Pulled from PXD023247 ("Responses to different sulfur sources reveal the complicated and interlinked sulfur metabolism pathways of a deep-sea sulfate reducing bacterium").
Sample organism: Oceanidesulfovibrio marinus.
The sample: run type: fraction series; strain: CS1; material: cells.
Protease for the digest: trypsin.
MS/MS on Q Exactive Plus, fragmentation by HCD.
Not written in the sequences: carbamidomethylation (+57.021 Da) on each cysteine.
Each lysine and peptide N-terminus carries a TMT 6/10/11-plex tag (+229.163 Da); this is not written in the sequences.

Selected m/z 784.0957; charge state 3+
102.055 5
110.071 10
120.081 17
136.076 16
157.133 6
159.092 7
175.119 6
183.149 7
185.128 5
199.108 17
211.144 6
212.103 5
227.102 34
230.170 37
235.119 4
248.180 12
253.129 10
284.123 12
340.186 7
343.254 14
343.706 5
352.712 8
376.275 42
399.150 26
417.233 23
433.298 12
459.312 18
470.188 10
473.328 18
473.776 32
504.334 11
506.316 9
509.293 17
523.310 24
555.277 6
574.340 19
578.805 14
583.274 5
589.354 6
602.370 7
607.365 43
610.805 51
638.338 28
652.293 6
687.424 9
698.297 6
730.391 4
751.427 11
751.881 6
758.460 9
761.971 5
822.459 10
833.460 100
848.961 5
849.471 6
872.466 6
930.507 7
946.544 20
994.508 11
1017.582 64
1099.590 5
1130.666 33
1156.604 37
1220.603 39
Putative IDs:
  IYTPEIALPEGDALDM[Oxidation]K | 99%
Modifications: oxidation on M16
Calculated mass: 2349.2543 Da
Error: +4.6 ppm
Share of listed intensity explained: 76%
Protein match: DUF4198 domain-containing protein (DQK91_18590, A0A6P1ZCS2)
Location: 25-41
Observed mass: 2349.265 Da
Cleavage: one end was not made by the enzyme
Fragment annotation: 102.055 imm(E) | 136.076 imm(Y) | 157.133 IA-CO internal | 183.149 LP-CO internal | 185.128 IA internal | 199.108 TP internal | 211.144 LP internal | 227.102 PE internal | 230.170 whole tag | 284.123 PEG internal | 340.186 PEI internal | 343.254 b1 | 376.275 y1 | 399.150 PEGD internal | 459.312 y2-CH4SO | 470.188 PEGDA internal | 506.316 b2 | 523.310 y2 | 574.340 y3-CH4SO | 578.805 y9-CH4SO²⁺ | 583.274 PEGDAL internal | 589.354 b3-H2O | 607.365 b3 | 610.805 y9²⁺ | 638.338 y3 | 687.424 y4-CH4SO | 751.427 y4 | 758.460 y5-CH4SO | 822.459 y5 | 833.460 b5 | 930.507 y7-CH4SO | 946.544 b6 | 994.508 y7 | 1017.582 b7 | 1130.666 b8 | 1156.604 y9-CH4SO | 1220.603 y9